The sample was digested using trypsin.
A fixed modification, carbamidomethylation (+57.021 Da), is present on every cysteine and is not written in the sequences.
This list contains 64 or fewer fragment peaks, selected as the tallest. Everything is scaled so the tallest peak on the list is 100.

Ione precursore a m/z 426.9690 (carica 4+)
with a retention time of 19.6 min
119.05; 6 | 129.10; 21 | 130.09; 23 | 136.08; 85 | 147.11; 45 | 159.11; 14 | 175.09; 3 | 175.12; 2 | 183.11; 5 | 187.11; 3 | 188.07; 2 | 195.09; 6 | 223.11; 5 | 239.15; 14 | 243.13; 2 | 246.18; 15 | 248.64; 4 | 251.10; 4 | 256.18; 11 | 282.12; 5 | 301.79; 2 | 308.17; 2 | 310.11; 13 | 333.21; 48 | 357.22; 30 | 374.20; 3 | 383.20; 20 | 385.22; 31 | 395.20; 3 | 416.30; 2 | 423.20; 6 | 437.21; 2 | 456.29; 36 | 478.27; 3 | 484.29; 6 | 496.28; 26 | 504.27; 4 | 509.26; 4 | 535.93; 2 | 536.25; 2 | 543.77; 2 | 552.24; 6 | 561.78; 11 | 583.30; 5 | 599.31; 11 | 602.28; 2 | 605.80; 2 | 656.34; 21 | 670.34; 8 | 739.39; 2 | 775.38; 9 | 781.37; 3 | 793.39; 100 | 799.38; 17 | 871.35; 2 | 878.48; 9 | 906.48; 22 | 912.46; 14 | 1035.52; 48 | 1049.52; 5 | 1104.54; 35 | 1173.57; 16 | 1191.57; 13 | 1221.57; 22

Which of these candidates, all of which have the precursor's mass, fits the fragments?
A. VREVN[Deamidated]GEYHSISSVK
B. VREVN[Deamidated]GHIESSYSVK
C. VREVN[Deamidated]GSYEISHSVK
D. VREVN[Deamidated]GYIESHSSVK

Candidate B: VREVN[Deamidated]GHIESSYSVK.

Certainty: 99%
Peak identities: {"129.10": "y1-H2O", "130.09": "y1-NH3", "136.08": "immonium Y", "147.11": "y1", "159.11": "SV-CO internal", "187.11": "SV internal", "195.09": "GH internal", "223.11": "SY-CO internal", "239.15": "b2-NH3", "243.13": "IE internal", "246.18": "y2", "248.64": "y4(2+)", "251.10": "SY internal", "256.18": "b2", "308.17": "GHI internal", "310.11": "N[Deamidated]GH internal", "333.21": "y3", "357.22": "a3", "385.22": "b3", "423.20": "N[Deamidated]GHI internal", "437.21": "GHIE internal", "456.29": "a4", "478.27": "y4-H2O", "484.29": "b4", "496.28": "y4", "509.26": "b9-H2O(2+)", "535.93": "y14(3+)", "561.78": "b10(2+)", "583.30": "y5", "599.31": "b5", "602.28": "y11-H2O(2+)", "656.34": "b6", "670.34": "y6", "775.38": "b7-H2O", "781.37": "y7-H2O", "793.39": "b7", "799.38": "y7", "878.48": "a8", "906.48": "b8", "912.46": "y8", "1035.52": "b9", "1049.52": "y9", "1104.54": "b10-H2O", "1191.57": "b11-H2O", "1221.57": "y11"}